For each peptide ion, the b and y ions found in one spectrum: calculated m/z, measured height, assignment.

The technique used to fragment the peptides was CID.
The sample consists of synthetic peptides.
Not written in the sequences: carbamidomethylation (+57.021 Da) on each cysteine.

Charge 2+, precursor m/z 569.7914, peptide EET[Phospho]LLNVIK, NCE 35
259.09	30	b2
260.20	330	y2
293.70	20	y5²⁺
359.27	210	y3
440.11	50	b3
440.75	60	y7²⁺
473.31	999	y4
505.27	40	y8²⁺
553.19	120	b4
586.39	889	y5
666.27	30	b5
699.48	90	y6
780.32	30	b6
879.39	50	b7
880.49	90	y7
992.47	40	b8

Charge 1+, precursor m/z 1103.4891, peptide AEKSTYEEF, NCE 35
329.18	30	b3
416.21	60	b4
517.26	130	b5
587.23	40	y4
680.33	529	b6
688.28	40	y5
775.31	100	y6
809.37	689	b7
903.41	709	y7
938.41	999	b8
1032.45	30	y8

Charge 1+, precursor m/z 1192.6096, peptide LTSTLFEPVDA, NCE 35
401.20	163	y4
403.22	23	b4
516.30	46	b5
530.25	221	y5
663.37	35	b6
677.31	163	y6
790.40	58	y7
792.41	999	b7
889.47	70	b8
891.45	116	y8
978.48	81	y9
988.53	569	b9
1079.53	23	y10
1103.56	511	b10

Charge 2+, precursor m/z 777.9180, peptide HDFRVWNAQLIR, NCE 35
577.78	20	b9²⁺
578.34	20	y9²⁺
634.32	20	b10²⁺
651.88	999	y10²⁺
690.86	10	b11²⁺
709.39	20	y11²⁺
714.43	20	y6
900.51	20	y7
999.57	30	y8
1380.72	20	b11

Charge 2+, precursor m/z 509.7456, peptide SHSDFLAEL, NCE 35
225.10	20	b2
261.14	100	y2
312.13	10	b3
332.18	60	y3
344.16	10	b6²⁺
379.68	150	b7²⁺
427.16	40	b4
444.20	999	b8²⁺
466.23	110	y8²⁺
574.23	40	b5
687.31	120	b6
758.35	320	b7
794.39	130	y7
887.39	320	b8

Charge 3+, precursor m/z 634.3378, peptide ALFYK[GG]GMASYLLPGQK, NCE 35
185.13	20	b2
271.67	10	y5²⁺
328.21	20	y6²⁺
332.20	140	b3
409.74	140	y7²⁺
429.25	999	y4
453.26	50	y8²⁺
463.23	30	b7²⁺
488.78	50	y9²⁺
495.26	130	b4
498.75	60	b8²⁺
542.33	789	y5
554.30	30	y10²⁺
582.81	110	y11²⁺
623.80	140	b10²⁺
655.41	589	y6
680.34	310	b11²⁺
703.88	90	y12²⁺
736.88	440	b12²⁺
737.40	579	b5
785.41	390	y13²⁺
794.42	30	b6
813.92	40	b14²⁺
818.48	150	y7
858.94	619	y14²⁺
877.95	30	b15²⁺
905.51	110	y8
915.48	20	y15²⁺
925.46	90	b7
976.55	30	y9
996.50	90	b8
1083.53	40	b9
1246.59	30	b10
1359.68	20	b11

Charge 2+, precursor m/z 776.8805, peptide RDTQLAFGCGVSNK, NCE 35
261.16	85	y2
272.14	106	b2
348.19	255	y3
361.17	42	y7²⁺
373.18	64	b3
445.23	42	b8²⁺
447.26	42	y4
470.22	42	y9²⁺
501.24	234	b4
504.28	170	y5
525.25	64	b9²⁺
526.76	21	y10²⁺
553.76	64	b10²⁺
590.79	42	y11²⁺
603.29	85	b11²⁺
614.33	425	b5
641.32	42	y12²⁺
646.81	170	b12²⁺
664.31	149	y6
685.36	914	b6
698.83	42	y13²⁺
703.83	170	b13²⁺
721.33	659	y7
832.43	999	b7
868.40	510	y8
889.45	276	b8
939.44	298	y9
1049.48	340	b9
1052.52	170	y10
1106.50	255	b10
1205.57	914	b11
1281.63	191	y12
1292.61	319	b12
1396.65	42	y13
1406.65	319	b13

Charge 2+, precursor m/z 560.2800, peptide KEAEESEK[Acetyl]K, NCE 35
258.14	80	b2
317.22	10	y2
396.19	40	y6²⁺
402.17	20	b7²⁺
431.71	130	y7²⁺
446.26	90	y3
458.22	20	b4
487.23	20	b8²⁺
496.23	20	y8²⁺
533.29	599	y4
587.27	30	b5
662.34	999	y5
674.30	10	b6
803.34	10	b7
862.42	230	y7
973.45	50	b8
991.46	40	y8

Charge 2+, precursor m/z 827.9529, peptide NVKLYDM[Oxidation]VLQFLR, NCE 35
288.20	150	y2
342.21	280	b3
367.20	20	b6²⁺
388.24	20	y6²⁺
435.27	619	y3
455.30	509	b4
490.25	60	b8²⁺
519.28	70	y8²⁺
546.79	110	b9²⁺
563.33	649	y4
600.81	130	y9²⁺
610.82	30	b10²⁺
618.36	300	b5
657.35	30	y10²⁺
676.41	380	y5
684.36	110	b11²⁺
721.40	100	y11²⁺
733.39	569	b6
740.90	40	b12²⁺
770.93	370	y12²⁺
775.48	310	y6
880.42	110	b7
922.52	400	y7
979.49	180	b8
1037.54	509	y8
1092.58	330	b9
1200.61	789	y9
1220.63	400	b10
1313.69	999	y10
1367.70	180	b11
1480.79	180	b12

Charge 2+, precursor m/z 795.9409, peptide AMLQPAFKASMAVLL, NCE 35
245.19	50	y2
316.17	60	b3
344.25	30	y3
415.29	50	y4
416.75	10	y8²⁺
444.23	220	b4
479.76	30	b9²⁺
490.29	10	y9²⁺
523.28	20	b10²⁺
525.80	20	y10²⁺
541.28	30	b5
546.33	20	y5
574.33	30	y11²⁺
588.80	210	b11²⁺
612.32	60	b6
624.32	619	b12²⁺
633.36	30	y6
638.36	170	y12²⁺
673.85	999	b13²⁺
694.90	130	y13²⁺
704.40	40	y7
730.39	969	b14²⁺
759.39	450	b7
760.42	170	y14²⁺
832.50	90	y8
887.48	50	b8
958.52	70	b9
979.56	50	y9
1045.55	50	b10
1050.60	40	y10
1147.65	450	y11
1176.59	80	b11
1247.63	160	b12
1275.71	30	y12
1346.70	250	b13

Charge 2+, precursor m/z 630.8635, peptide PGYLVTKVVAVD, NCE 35
233.11	123	y2
304.15	136	y3
315.69	37	y6²⁺
318.14	234	b3
403.22	333	y4
415.75	49	y8²⁺
429.76	49	b8²⁺
431.23	432	b4
472.29	62	y9²⁺
479.29	99	b9²⁺
502.29	234	y5
514.81	679	b10²⁺
530.30	999	b5
553.83	25	y10²⁺
564.34	814	b11²⁺
582.34	123	y11²⁺
731.43	555	y7
759.44	148	b7
830.50	358	y8
858.51	247	b8
943.58	160	y9
957.58	641	b9
1028.61	679	b10
1106.65	49	y10
1127.68	37	b11
1163.67	49	y11

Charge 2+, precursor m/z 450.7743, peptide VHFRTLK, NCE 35
147.11	60	y1
237.13	579	b2
260.20	20	y2
321.18	30	b5²⁺
361.24	20	y3
377.72	180	b6²⁺
384.20	80	b3
401.24	799	y6²⁺
517.35	80	y4
540.30	30	b4
641.35	40	b5
664.41	999	y5
754.44	270	b6

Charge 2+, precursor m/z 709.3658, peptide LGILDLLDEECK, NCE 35
284.20	180	b3
307.14	110	y2
397.28	110	b4
436.19	110	y3
453.72	10	y7²⁺
511.23	20	y8²⁺
512.31	260	b5
565.23	370	y4
567.77	60	y9²⁺
624.31	170	y10²⁺
625.39	410	b6
652.82	90	y11²⁺
680.26	999	y5
738.48	320	b7
793.34	809	y6
853.50	200	b8
906.42	529	y7
982.55	100	b9
1021.45	989	y8
1111.59	110	b10
1134.53	500	y9
1247.62	40	y10
1271.62	120	b11
1304.64	40	y11